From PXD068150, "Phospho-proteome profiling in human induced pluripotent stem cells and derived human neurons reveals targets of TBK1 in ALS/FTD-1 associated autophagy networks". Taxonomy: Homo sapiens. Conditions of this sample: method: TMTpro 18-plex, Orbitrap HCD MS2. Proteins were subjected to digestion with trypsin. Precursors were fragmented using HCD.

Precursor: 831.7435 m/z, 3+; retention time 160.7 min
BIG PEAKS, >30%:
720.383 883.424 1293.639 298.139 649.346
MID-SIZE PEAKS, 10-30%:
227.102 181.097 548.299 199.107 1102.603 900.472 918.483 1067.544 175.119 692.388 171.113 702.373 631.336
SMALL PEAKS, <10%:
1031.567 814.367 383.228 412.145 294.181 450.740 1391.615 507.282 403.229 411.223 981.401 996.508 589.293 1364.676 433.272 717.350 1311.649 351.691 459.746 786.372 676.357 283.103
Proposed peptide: (+304.21)-GADTAPTLAPEALPS(+79.97)QGEVER
Conf.: 99%
Not ruled out: -
Modifications: a TMTpro tag on the N-terminus and phosphorylation on S15; Formula: C97[13C]7H171N26[15N]2O40P; Monoisotopic mass: 2492.2121 Da; Backbone bonds with an ion: 12 of 20; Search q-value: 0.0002; From protein: Proline-, glutamic acid- and leucine-rich protein 1 (PELP1, Q8IZL8); Precursor neutral mass: 2492.209 Da
Peak identities:
720.383,b5+
883.424,y8-H3PO4+
1293.639,y12-H3PO4+
298.139,internal APE
649.346,b4+
227.102,internal PE
181.097,internal PT-H2O
548.299,b3+
199.107,internal PT
1102.603,b9+
900.472,b7-H2O+
918.483,b7+
1067.544,y10-H3PO4+
175.119,y1+
692.388,a5+
171.113,internal PT-CO
702.373,b5-H2O+
631.336,b4-H2O+
1031.567,b8+
383.228,internal APTL
1391.615,y12+
403.229,y3+
411.223,internal LAPE
981.401,y8+
996.508,y9-H3PO4+
589.293,y5+
1364.676,y13-H3PO4+
433.272,b2+
717.350,y6+
786.372,y7-H3PO4+